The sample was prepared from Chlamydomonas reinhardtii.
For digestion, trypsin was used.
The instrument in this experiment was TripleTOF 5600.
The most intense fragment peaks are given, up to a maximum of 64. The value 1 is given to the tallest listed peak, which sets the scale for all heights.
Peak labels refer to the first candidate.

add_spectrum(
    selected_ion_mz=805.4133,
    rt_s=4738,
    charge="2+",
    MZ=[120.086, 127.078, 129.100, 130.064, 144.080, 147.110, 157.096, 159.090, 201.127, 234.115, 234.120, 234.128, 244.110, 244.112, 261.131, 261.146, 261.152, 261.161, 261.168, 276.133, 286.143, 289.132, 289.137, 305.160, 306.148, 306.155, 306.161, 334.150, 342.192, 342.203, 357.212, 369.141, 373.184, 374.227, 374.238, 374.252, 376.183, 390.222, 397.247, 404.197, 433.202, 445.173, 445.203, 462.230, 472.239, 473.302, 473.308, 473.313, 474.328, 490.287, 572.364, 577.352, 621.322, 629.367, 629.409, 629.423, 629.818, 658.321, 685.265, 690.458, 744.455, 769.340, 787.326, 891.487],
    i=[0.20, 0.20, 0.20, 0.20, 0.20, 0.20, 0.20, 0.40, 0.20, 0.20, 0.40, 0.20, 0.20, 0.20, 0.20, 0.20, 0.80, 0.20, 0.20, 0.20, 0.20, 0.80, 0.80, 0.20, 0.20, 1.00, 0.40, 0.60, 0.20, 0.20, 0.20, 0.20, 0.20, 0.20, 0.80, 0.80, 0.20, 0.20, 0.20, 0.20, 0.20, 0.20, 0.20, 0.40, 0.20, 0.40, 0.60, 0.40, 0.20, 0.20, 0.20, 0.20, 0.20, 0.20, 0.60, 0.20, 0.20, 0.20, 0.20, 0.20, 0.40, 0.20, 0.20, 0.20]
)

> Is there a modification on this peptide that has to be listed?
No, none.

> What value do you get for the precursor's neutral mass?
1608.812 Da, which is the difference m/z − 1.00728 multiplied by 2.

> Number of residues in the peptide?
A total of 13 residues.

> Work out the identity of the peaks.
147.110 -> y1, 261.152 -> y2, 374.238 -> y3, 473.308 -> y4, 572.364 -> y5, 629.409 -> y6, 891.487 -> y8, 334.150 -> b2, 357.212 -> y3-NH3, 629.818 -> y11-H2O++, 306.161 -> a2, 159.090 -> imm. W

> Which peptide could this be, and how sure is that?
#1 WFQQEFDGVVLNK (99%)

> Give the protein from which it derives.
Large ribosomal subunit protein uL5 (RPL11, P50881), residues 154 to 166 (other genes whose proteins hold it: 1).

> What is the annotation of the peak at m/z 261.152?
What appears at m/z 261.152 is y2, namely the last 2 residues (NK), charge 1+.

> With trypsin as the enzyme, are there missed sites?
There are none.